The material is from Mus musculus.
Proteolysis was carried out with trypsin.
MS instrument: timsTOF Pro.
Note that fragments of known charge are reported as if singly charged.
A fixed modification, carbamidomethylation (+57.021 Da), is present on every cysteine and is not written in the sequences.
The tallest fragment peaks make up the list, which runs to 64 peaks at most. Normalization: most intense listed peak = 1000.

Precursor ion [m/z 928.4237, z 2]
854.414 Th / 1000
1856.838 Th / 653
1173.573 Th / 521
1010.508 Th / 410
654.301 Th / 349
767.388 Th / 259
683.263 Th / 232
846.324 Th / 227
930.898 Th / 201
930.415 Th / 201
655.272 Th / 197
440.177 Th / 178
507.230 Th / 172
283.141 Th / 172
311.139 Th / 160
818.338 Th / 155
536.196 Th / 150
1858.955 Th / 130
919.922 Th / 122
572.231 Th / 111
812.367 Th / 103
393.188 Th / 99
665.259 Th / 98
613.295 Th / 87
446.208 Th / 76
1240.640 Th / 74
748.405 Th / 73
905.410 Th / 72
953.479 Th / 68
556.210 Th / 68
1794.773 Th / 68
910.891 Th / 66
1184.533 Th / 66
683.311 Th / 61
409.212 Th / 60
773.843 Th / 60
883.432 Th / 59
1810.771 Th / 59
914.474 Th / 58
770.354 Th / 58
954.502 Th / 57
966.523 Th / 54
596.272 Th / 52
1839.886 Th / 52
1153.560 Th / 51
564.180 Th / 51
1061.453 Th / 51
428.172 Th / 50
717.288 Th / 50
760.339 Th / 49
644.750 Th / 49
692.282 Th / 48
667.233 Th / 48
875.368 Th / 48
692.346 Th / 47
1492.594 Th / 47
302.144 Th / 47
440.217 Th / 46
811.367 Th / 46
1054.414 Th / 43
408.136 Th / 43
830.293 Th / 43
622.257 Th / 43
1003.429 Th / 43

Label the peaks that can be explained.
283.141 a2 | 311.139 b2 | 393.188 y3 | 408.136 int(YED) | 440.177 b3 | 507.230 y4 | 536.196 int(YEDQ) | 654.301 y5 | 655.272 a5 | 665.259 b5-H2O | 683.263 b5 | 767.388 y6 | 846.324 b6 | 854.414 y7 | 919.922 precursor-NH3++ | 953.479 y8 | 1010.508 y9 | 1173.573 y10 | 1184.533 b10-H2O

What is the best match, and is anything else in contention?
FYEDQYGVSLFNSMR - very high, 99%

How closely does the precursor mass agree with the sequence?
Calc. m/z 928.4196, error +4.4 ppm.

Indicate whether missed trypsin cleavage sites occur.
The peptide contains none.